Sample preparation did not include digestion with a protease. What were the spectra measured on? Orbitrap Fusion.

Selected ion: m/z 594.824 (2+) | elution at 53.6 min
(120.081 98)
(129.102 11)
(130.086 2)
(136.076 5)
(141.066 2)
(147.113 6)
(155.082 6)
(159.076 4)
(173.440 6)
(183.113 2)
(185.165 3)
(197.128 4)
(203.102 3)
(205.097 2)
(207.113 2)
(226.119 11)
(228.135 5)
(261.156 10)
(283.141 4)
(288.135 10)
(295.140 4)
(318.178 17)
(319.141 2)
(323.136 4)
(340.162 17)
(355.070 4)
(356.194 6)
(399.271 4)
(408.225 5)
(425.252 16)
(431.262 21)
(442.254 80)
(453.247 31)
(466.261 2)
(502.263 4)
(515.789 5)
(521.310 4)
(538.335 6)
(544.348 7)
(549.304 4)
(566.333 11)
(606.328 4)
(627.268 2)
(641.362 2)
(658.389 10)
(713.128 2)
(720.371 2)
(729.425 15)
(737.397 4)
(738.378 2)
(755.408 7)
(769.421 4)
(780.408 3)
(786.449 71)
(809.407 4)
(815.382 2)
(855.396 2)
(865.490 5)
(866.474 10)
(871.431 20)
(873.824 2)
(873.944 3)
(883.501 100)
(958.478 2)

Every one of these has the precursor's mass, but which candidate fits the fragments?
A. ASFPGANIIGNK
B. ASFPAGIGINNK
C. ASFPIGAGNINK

Final answer: A, ASFPGANIIGNK.

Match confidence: 0.99
Fragment ions:
y1: 147.113
y2: 261.156
y3: 318.178
y4: 431.262
y5: 544.348
y6: 658.389
y7: 729.425
y8: 786.449
y9: 883.501
y9^2: 442.254
y10^2: 515.789
b2: 159.076
y1-18: 129.102
y1-17: 130.086
y6-17: 641.362
y8-17: 769.421
y9-17: 866.474
b2-18: 141.066
b3-18: 288.135
int(PG): 155.082
int(PGA): 226.119
int(NI): 228.135
int(PGAN): 340.162
int(GANI): 356.194
int(PGANI): 453.247
int(PGANII): 566.333
immonium F: 120.081